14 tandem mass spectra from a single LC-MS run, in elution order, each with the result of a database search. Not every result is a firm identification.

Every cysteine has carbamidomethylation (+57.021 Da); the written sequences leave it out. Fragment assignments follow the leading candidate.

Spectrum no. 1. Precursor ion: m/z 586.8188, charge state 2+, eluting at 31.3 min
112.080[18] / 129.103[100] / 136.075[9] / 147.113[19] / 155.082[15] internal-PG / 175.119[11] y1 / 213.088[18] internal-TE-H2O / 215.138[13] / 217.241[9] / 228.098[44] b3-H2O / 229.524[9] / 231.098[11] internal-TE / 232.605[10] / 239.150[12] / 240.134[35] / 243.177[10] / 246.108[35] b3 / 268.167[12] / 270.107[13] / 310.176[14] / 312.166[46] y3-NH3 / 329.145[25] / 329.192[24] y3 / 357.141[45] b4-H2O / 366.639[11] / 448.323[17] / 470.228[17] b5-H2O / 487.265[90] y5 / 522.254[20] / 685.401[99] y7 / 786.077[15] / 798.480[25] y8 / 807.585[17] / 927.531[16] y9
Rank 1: SGTEIVVGTPGR
Confidence: confident
Close rivals: none in contention
Formula: C49H85N15O18; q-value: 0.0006; Source protein: DEAD/DEAH box helicase (TPE_2131, S5ZW85); Protein positions: 121-132; Stretches of unproven order: S1-T3, G8-T9, P10-G11

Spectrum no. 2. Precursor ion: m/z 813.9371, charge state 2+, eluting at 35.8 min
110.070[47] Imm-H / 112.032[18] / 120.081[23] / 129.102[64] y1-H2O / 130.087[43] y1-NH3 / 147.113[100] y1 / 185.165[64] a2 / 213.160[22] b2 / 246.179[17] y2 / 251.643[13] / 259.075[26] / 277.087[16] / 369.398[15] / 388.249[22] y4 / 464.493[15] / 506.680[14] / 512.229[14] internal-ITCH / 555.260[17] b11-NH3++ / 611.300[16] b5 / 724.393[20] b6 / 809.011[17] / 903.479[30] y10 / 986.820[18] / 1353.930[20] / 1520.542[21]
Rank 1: VITCHLGNGSSLAAVK
Confidence: probable
Close rivals: none in contention
Formula: C69H119N21O22S; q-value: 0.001; Source protein: Acetate kinase (ackA, S5ZP21); Protein positions: 204-219; Stretches of unproven order: V1-I2, T3-H5, G7-L12

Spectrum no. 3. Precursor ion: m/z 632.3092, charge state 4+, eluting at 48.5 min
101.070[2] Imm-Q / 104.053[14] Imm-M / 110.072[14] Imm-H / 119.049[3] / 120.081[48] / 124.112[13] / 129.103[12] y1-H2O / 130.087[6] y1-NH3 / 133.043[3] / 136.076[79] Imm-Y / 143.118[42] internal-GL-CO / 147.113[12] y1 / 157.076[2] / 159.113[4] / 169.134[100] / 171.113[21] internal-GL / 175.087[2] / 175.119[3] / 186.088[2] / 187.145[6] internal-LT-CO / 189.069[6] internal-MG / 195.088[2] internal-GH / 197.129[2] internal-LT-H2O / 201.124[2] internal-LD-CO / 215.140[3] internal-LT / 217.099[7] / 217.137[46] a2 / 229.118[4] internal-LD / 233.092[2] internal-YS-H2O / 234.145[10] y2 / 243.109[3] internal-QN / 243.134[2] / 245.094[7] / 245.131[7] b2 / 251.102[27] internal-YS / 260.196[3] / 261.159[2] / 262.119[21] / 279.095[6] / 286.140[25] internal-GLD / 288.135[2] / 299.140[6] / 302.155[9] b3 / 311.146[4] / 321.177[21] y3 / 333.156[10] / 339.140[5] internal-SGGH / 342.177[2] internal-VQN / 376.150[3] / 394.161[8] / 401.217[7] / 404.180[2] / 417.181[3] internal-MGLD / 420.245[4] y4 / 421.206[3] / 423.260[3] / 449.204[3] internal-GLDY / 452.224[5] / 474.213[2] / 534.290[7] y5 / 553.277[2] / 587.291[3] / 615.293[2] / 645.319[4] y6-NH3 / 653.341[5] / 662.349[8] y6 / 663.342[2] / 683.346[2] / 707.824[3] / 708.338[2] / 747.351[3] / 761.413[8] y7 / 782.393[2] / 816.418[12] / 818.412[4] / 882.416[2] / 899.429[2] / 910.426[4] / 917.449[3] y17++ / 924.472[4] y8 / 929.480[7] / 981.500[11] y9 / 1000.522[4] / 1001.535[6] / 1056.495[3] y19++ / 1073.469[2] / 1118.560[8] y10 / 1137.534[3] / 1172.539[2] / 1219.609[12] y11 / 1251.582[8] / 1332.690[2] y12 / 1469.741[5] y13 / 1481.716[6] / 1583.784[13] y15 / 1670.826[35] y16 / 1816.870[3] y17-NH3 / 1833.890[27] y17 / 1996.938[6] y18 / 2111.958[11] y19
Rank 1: LMGLDYYSGGHLTHGYVQNVSSK
Confidence: confident
Close rivals: none in contention
Formula: C112H168N30O35S; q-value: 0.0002; Source protein: Serine hydroxymethyltransferase (glyA, S6A353); Protein positions: 177-199; Stretches of unproven order: L1-M2

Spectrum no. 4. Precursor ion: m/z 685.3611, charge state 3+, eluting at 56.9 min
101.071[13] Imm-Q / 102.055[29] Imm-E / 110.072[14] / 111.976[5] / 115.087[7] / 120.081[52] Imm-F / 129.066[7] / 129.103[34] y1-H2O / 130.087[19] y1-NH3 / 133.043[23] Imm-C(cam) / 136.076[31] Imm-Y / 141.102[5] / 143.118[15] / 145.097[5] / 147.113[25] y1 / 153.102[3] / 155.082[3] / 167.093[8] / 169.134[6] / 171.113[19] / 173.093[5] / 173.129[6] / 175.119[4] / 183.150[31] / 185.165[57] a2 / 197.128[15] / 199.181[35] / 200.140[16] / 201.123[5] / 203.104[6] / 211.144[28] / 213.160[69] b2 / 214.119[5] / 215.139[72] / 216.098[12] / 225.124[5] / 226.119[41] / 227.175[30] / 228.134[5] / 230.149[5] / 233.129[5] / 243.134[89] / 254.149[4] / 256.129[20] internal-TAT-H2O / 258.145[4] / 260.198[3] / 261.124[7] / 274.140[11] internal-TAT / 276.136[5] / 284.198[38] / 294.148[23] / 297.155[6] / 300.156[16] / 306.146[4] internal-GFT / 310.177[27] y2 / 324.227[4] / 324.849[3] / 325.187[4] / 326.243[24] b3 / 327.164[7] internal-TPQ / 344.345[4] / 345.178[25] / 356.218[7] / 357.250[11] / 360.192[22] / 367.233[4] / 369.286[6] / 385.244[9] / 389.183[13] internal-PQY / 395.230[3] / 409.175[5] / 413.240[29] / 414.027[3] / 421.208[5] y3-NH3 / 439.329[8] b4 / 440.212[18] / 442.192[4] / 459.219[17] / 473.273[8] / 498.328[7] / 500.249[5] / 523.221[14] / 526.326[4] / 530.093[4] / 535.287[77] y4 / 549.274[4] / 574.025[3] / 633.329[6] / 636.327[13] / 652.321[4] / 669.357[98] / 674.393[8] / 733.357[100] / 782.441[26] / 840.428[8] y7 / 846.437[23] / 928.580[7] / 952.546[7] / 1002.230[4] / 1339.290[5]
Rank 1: VLLIVNTATECGFTPQYK
Confidence: probable
Close rivals: none in contention
Formula: C93H148N22O28S; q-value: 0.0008; Source protein: Glutathione peroxidase (TPE_0857, S5ZYX8); Protein positions: 25-42; Stretches of unproven order: V1-L2, V5-C11, G12-T14, P15-Q16

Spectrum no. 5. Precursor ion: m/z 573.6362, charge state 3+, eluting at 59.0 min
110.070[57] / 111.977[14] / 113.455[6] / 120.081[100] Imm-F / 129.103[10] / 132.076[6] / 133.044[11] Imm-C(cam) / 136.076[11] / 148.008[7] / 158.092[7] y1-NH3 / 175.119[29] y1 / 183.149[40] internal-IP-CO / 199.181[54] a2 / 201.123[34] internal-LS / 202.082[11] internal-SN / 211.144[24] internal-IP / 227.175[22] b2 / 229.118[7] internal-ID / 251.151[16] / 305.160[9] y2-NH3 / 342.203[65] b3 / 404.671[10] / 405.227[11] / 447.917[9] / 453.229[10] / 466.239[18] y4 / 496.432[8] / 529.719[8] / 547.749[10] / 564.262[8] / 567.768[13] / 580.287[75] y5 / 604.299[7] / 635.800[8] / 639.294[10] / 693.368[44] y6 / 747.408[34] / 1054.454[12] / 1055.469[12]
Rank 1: IIDIPLSNCINSGFR
Confidence: confident
Close rivals: none in contention
Formula: C75H123N21O23S; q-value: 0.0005; Source protein: Glucose-1-phosphate adenylyltransferase (glgC, S6A0Z5); Protein positions: 50-64; Stretches of unproven order: I4-C9, S12-F14

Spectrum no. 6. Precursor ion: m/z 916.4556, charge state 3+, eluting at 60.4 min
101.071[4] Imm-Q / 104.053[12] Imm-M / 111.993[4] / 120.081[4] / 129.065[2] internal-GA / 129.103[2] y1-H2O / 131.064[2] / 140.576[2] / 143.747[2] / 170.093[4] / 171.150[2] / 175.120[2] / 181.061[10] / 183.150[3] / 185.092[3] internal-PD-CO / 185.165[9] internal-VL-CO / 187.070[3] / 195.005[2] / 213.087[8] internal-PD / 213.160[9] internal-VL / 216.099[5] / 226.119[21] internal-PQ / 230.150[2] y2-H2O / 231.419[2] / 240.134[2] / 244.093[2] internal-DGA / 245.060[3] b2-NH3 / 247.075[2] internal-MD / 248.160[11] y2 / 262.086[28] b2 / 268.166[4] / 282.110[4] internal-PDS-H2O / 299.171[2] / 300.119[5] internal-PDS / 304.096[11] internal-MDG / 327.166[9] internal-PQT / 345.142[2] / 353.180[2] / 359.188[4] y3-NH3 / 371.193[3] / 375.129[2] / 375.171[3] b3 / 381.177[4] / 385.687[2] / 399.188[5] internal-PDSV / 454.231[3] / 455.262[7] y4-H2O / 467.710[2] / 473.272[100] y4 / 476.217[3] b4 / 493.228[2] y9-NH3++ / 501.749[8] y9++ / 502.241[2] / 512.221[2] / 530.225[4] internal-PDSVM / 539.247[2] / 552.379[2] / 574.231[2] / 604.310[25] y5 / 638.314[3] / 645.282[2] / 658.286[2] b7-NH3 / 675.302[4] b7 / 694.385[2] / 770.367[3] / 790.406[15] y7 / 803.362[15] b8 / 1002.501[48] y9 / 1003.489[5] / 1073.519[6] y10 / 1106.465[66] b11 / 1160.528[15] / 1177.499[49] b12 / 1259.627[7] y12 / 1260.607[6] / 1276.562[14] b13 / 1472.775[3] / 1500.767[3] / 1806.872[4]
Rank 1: NM(ox)ITGAAQMDGAVLVVSAPDSVMPQTK
Confidence: confident
Close rivals: none in contention
Formula: C115H195N31O40S3; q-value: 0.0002; Source protein: Elongation factor Tu (tuf, S5ZR24); Protein positions: 91-117; Stretches of unproven order: N1-M2, G5-A7, M9-G11, L14-V15, V16-S17, P19-D20, S21-V22, P24-Q25, T26-K27

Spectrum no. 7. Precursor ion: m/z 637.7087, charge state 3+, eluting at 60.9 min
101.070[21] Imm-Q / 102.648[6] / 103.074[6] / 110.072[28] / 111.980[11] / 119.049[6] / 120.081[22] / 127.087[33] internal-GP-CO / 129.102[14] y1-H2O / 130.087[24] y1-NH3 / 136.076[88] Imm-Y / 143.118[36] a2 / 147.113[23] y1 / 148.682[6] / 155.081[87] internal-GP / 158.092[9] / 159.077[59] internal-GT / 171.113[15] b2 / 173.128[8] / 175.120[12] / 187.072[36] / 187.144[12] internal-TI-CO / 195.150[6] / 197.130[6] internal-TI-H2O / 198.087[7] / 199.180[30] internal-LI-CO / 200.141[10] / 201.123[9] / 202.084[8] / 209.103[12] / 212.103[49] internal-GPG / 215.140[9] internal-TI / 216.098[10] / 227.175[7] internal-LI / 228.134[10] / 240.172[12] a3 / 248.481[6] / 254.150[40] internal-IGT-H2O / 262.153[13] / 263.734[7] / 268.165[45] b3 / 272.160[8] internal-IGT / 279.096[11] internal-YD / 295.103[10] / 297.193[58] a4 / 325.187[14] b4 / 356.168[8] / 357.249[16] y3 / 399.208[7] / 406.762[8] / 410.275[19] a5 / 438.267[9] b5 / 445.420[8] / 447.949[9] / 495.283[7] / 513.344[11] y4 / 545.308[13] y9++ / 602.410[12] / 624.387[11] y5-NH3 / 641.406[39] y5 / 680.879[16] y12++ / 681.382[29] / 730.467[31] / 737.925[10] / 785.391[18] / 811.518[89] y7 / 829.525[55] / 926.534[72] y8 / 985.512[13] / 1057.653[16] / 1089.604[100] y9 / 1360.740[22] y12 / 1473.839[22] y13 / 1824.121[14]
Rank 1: LGPGLIGTIYDGIQRPLK
Confidence: confident
Close rivals: none in contention
Formula: C88H147N23O24; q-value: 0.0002; Source protein: V-type ATP synthase alpha chain (atpA, S5ZNT4); Protein positions: 81-98; Stretches of unproven order: L1-G2, G7-I9, G12-I13, P16-L17

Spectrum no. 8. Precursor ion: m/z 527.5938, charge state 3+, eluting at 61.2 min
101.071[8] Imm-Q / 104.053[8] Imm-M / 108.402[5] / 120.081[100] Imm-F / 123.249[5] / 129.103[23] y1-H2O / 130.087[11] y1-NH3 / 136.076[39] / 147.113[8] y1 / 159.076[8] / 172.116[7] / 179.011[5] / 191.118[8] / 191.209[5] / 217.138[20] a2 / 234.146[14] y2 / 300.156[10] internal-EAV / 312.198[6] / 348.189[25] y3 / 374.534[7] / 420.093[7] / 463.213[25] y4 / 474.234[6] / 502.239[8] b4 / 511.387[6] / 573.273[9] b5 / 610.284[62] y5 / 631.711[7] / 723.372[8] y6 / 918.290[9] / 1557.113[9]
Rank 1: MLQEAVDALFDNSK
Confidence: confident
Close rivals: none in contention
Formula: C68H109N17O24S; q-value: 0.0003; Stretches of unproven order: M1-E4, V6-A8

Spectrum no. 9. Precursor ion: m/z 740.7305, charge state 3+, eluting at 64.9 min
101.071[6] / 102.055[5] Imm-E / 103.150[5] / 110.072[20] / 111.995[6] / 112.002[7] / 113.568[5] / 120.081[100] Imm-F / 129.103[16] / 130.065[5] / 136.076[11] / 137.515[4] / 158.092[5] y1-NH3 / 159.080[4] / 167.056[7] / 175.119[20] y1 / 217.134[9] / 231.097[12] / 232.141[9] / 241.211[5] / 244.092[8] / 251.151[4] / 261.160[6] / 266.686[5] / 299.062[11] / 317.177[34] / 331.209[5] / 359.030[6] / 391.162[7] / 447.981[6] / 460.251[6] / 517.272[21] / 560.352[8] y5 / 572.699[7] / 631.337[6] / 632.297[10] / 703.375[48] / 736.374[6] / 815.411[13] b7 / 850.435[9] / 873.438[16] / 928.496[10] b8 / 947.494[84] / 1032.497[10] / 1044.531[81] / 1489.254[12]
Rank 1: RVEEMGIIFIDEIDKVASR
Confidence: possible
Close rivals: none in contention
Another precursor seems to contribute: ENFILHYNFPPFSVGEVGR (3+, m/z 741.37): 232.141 y2, 244.092 b2, 331.209 y3, 391.162 b3, 460.251 y4, 517.272 y5, 703.375 y7, 947.494 y9

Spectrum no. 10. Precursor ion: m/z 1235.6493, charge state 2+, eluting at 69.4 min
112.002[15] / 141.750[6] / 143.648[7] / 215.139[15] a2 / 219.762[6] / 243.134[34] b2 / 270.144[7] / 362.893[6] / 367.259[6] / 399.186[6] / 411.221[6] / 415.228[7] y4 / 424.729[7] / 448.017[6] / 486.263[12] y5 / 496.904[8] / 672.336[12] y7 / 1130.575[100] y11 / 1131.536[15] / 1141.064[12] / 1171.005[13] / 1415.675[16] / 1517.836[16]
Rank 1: IELSSVANADINLPFITADANGPK
Confidence: possible
Close rivals: none in contention

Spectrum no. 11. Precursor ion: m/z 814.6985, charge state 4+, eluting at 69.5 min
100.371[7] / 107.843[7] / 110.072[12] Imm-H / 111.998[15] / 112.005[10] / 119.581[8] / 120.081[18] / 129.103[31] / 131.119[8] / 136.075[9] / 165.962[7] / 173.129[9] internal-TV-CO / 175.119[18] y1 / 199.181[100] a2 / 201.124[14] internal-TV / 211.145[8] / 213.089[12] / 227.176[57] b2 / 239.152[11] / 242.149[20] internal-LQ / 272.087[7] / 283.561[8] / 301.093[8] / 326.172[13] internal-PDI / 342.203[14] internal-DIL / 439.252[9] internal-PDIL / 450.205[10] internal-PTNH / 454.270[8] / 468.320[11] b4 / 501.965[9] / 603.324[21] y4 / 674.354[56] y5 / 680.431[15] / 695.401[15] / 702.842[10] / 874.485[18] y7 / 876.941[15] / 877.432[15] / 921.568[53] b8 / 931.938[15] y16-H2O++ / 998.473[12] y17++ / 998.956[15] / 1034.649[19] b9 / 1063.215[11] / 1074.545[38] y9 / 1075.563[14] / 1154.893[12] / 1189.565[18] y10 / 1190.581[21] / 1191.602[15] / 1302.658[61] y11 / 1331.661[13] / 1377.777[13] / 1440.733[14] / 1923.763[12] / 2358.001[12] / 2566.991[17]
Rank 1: LLLQKPDILLLDEPTNHLDAETVAWLER
Confidence: probable
Close rivals: none in contention
Formula: C148H239N37O45; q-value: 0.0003; Stretches of unproven order: L3-Q4, K5-I8, D12-H17, A20-E21, T22-V23, W25-E27

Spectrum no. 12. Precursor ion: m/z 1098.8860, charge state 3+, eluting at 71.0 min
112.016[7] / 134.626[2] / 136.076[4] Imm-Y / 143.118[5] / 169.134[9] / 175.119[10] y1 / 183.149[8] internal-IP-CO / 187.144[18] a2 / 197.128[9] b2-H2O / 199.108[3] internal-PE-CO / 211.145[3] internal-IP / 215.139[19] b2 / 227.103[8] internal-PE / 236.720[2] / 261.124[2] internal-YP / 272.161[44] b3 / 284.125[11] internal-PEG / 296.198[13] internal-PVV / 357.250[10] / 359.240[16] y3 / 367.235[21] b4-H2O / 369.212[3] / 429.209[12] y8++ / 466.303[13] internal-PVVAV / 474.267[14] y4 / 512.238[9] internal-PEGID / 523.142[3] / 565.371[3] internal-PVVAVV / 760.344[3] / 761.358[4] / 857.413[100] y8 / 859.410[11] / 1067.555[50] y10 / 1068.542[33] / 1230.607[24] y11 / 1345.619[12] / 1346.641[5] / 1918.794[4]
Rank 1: TLGIPVVAVVDTNCNPEGIDYPIPGNDDAIR
Confidence: probable
Close rivals: none in contention
Formula: C143H228N38O49S; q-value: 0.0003; Source protein: Small ribosomal subunit protein uS2 (rpsB, S5ZWA0); Protein positions: 178-208; Stretches of unproven order: T1-L2, I4-D20, P22-I23, P24-D27, A29-I30

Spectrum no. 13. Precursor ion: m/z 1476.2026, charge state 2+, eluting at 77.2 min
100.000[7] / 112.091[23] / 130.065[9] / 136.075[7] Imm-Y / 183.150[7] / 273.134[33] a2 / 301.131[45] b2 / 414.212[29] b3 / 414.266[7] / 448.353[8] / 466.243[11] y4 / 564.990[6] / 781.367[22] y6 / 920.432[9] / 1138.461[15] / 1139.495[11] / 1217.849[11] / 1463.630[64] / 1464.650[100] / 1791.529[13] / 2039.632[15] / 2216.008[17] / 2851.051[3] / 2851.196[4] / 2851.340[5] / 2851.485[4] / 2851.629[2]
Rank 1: NWIASYPIVSIEDPLDQNDWEGYAR
Confidence: possible
Close rivals: none in contention

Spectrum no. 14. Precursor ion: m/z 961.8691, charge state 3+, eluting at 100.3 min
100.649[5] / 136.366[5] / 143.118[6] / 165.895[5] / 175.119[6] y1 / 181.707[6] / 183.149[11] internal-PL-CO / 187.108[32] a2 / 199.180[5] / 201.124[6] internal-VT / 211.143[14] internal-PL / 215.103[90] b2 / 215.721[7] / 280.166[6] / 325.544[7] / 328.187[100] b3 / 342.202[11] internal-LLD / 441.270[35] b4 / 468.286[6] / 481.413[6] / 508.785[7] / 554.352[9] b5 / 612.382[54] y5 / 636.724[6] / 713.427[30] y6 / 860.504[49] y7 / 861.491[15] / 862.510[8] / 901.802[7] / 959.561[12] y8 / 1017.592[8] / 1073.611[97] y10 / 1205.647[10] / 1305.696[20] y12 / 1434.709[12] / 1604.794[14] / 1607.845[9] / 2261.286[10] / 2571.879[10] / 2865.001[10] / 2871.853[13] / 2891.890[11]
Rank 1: DVLLLDVTPLSLGIETMGGVFTPLINR
Confidence: probable
Close rivals: none in contention
Formula: C131H219N31O39S; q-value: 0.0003; Stretches of unproven order: D1-V2, D6-E15, T16-M17, P23-N26

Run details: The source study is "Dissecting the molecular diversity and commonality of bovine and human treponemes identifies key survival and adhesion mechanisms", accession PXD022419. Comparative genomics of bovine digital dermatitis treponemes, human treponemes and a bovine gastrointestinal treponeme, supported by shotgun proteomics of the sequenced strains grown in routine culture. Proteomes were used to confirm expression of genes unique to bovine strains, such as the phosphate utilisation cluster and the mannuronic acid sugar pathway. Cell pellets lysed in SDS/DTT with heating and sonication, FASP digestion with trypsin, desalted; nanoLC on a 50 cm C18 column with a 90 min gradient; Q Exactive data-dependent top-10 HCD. Sample details: organism: Treponema pedis; material: cell pellet. The digest was prepared with trypsin. Note that the instrument was Q Exactive.